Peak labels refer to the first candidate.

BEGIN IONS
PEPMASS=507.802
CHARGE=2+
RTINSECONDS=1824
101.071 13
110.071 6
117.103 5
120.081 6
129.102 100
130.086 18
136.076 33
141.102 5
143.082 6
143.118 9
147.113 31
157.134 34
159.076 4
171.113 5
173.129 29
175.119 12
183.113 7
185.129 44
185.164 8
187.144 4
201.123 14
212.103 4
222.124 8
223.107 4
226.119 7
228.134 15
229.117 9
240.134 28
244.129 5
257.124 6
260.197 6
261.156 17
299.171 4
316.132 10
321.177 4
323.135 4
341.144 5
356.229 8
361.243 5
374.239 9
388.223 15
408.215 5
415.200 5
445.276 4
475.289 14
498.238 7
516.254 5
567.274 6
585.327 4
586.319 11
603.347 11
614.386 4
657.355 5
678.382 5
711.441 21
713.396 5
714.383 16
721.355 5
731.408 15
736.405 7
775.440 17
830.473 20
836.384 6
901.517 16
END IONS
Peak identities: {"147.113": "y1 +K", "261.156": "y2 +N", "374.239": "y3 +L", "475.289": "y4 +T", "603.347": "y5 +Q", "731.408": "y6 +Q", "830.473": "y7 +V", "901.517": "y8 +A", "185.129": "b2 +IA", "129.102": "y1-H2O", "130.086": "y1-NH3", "244.129": "y2-NH3", "356.229": "y3-H2O", "586.319": "y5-NH3", "713.396": "y6-H2O", "714.383": "y6-NH3", "157.134": "a2", "299.171": "int. AVQ", "101.071": "imm Q"}
Best candidate: IAVQQTLNK
Confidence in the match: 99%
Also possible: -
Mods: none; Chemical formula: C44H79N13O14; Calculated monoisotopic mass: 1013.5869 Da; Matched intensity: 50%; Backbone bonds with an ion: 8 of 8; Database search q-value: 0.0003; Measured neutral mass: 1013.589 Da; Stretches of unproven order: none

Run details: Material from Drosophila melanogaster was analysed. Protease: trypsin. Instrument: Q Exactive, HCD.